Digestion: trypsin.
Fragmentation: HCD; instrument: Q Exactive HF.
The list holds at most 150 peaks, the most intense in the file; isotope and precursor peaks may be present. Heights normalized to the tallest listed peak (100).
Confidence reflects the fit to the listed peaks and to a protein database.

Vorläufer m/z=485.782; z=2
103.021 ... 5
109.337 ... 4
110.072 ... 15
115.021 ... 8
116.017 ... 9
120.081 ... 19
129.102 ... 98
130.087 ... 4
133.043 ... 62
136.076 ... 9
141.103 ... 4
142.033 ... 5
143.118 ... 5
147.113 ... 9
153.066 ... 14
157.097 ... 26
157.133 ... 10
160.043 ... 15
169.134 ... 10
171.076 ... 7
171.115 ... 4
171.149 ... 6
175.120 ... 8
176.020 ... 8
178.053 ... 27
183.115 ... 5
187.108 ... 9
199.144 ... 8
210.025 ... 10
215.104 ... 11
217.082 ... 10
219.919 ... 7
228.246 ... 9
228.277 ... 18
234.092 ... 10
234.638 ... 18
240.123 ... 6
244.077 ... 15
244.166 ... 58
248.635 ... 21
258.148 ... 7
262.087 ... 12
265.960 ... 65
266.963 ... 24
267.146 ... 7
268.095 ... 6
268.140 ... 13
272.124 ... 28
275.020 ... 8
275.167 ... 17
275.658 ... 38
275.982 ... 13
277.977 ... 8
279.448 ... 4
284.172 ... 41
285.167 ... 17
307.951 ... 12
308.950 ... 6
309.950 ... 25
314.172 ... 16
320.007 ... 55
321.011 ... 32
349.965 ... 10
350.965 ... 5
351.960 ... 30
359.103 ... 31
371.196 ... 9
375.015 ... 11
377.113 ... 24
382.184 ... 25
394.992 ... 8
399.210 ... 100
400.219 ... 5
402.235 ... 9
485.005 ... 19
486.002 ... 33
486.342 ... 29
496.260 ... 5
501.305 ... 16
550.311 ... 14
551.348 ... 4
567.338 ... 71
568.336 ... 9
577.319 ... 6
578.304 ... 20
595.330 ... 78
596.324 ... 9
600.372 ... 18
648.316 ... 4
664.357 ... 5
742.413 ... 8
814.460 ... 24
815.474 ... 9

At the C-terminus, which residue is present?
K, that is, lysine.

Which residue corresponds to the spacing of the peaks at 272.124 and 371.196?
Taking the difference yields 99.072, in agreement with valine (V), residue mass 99.068.

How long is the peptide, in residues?
The peptide has 8 residues.

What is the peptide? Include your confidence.
1. [+57.0215]-VDVVEKPK [strong]

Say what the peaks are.
129.102 [a_1], 244.166 [y_2], 272.124 [b_2], 157.097 [b_1], 814.460 [y_7], 600.372 [y_5], 501.305 [y_4], 371.196 [b_3], 147.113 [y_1], 130.087 [y_1-NH3]

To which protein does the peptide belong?
MICOS complex subunit MIC60 (LOC112464635, A0A6J1QYX1, Temnothorax curvispinosus), residues 185 to 192 (other genes whose proteins hold it: 1).